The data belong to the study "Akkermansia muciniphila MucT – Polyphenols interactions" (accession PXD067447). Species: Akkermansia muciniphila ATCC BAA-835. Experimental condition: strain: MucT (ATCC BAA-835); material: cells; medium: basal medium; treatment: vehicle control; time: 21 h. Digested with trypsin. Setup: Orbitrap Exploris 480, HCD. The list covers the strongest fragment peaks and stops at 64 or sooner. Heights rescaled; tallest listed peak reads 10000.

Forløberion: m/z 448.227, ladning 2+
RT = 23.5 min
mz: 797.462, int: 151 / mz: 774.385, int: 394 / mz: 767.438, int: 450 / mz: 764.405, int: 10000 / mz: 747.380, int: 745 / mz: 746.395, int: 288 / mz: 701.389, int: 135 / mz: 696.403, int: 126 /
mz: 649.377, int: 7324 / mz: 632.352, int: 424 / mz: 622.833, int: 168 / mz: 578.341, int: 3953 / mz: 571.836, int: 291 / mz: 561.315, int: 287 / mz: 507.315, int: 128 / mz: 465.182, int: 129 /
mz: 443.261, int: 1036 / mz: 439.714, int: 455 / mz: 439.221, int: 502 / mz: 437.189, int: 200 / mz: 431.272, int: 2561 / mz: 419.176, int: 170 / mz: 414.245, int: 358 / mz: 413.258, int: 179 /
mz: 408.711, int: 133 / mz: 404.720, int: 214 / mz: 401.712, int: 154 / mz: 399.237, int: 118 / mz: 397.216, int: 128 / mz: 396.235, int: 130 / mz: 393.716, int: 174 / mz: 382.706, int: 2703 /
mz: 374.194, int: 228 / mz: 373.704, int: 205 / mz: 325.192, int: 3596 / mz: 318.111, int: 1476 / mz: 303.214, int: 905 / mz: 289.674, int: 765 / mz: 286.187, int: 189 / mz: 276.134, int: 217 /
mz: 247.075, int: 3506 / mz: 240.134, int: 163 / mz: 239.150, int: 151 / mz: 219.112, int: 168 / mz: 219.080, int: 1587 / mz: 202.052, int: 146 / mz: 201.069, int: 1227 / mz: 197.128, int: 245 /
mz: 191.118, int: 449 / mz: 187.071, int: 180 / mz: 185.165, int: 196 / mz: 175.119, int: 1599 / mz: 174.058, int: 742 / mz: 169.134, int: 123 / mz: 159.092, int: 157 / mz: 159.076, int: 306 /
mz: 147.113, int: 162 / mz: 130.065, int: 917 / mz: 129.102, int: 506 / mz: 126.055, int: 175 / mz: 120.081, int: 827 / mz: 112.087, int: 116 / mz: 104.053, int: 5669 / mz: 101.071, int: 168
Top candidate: MDAFQKR
How sure: 99%
PTMs: none
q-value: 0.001
Source protein: Uncharacterized protein (Amuc_1473, B2UL22)
Precursor neutral mass: 894.439 Da
Order not fixed by the main ion series: none
Labelled peaks: 101.071 (imm Q) | 104.053 (imm M) | 112.087 (imm R-NH3) | 120.081 (imm F) | 159.076 (DA-CO internal) | 175.119 (y1+) | 187.071 (DA internal) | 191.118 (AF-CO internal) | 219.080 (a2+) | 219.112 (AF internal) | 247.075 (b2+) | 276.134 (FQ internal) | 286.187 (y2-NH3+) | 289.674 (y4++) | 303.214 (y2+) | 318.111 (b3+) | 325.192 (y5++) | 373.704 (y6-H2O++) | 374.194 (y6-NH3++) | 382.706 (y6++) | 414.245 (y3-NH3+) | 431.272 (y3+) | 439.221 (p-H2O++) | 439.714 (p-NH3++) | 465.182 (b4+) | 561.315 (y4-NH3+) | 578.341 (y4+) | 632.352 (y5-NH3+) | 649.377 (y5+) | 746.395 (y6-H2O+) | 747.380 (y6-NH3+) | 764.405 (y6+)